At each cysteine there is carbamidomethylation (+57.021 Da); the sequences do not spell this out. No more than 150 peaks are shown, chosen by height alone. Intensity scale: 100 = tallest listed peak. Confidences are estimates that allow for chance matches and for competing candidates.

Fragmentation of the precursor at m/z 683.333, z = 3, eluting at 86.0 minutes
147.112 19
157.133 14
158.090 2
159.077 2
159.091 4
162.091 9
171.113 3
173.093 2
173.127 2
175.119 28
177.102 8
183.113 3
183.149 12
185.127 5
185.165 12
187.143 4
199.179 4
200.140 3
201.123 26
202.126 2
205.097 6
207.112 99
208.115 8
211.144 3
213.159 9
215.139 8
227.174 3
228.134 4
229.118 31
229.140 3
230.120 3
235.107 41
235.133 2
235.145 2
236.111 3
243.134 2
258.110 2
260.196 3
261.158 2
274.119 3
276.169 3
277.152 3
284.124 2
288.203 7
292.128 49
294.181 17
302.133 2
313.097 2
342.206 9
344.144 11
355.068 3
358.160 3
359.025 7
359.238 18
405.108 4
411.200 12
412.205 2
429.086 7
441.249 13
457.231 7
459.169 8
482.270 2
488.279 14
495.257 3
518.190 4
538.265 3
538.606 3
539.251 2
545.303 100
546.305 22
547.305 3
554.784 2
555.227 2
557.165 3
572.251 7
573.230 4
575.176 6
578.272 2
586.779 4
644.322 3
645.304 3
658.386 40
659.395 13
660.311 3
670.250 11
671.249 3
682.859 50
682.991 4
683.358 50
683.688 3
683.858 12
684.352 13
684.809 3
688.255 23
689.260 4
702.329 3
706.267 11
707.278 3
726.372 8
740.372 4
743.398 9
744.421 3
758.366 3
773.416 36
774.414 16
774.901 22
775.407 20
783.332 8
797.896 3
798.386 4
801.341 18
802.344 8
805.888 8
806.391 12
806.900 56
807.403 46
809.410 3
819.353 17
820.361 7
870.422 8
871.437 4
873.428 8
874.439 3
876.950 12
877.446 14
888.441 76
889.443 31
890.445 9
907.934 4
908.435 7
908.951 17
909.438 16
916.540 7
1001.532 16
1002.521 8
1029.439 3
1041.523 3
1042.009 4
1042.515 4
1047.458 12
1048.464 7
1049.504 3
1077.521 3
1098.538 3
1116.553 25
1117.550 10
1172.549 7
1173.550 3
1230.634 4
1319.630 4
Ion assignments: 175.119: y1, 288.203: y2, 359.238: y3, 488.279: y4, 545.303: y5, 658.386: y6, 773.416: y7, 888.441: y8, 1001.532: y9, 1116.553: y10, 229.118: b2, 358.160: b3, 518.190: b4, 706.267: b6, 819.353: b7, 1047.458: b9, 158.090: y1-NH3, 870.422: y8-H2O, 1098.538: y10-H2O, 688.255: b6-H2O, 801.341: b7-H2O, 201.123: a2, 157.133: internal AL-CO, 171.113: internal LG, 185.127: internal AL, 187.143: internal TI-CO, 199.179: internal IL-CO, 215.139: internal TI, 227.174: internal IL, 344.144: internal DID, 405.108: internal DEC, 457.231: internal LDID, 459.169: internal DIDD, 202.126: a2 isotope, 230.120: b2 isotope, 546.305: y5 isotope, 547.305: y5 2nd isotope, 659.395: y6 isotope, 689.260: b6-H2O isotope, 774.414: y7 isotope, 802.344: b7-H2O isotope, 820.361: b7 isotope, 889.443: y8 isotope, 890.445: y8 2nd isotope, 1048.464: b9 isotope, 1117.550: y10 isotope
Match: IDECSTILDIDDLGEALR
Assignment confidence: 99%
Competing matches: nothing close
Modifications: only the fixed ones | Monoisotopic mass: 2046.9780 Da | Share of listed intensity explained: 43% | Cleavages seen: 15 of 17 | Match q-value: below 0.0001 | Order not shown by the fragments: I1-D2, S5-T6

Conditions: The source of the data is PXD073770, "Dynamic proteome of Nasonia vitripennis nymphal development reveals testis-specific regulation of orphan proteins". The sample analysed here came from Nasonia vitripennis. The digestion used trypsin. Spectra from Q Exactive HF.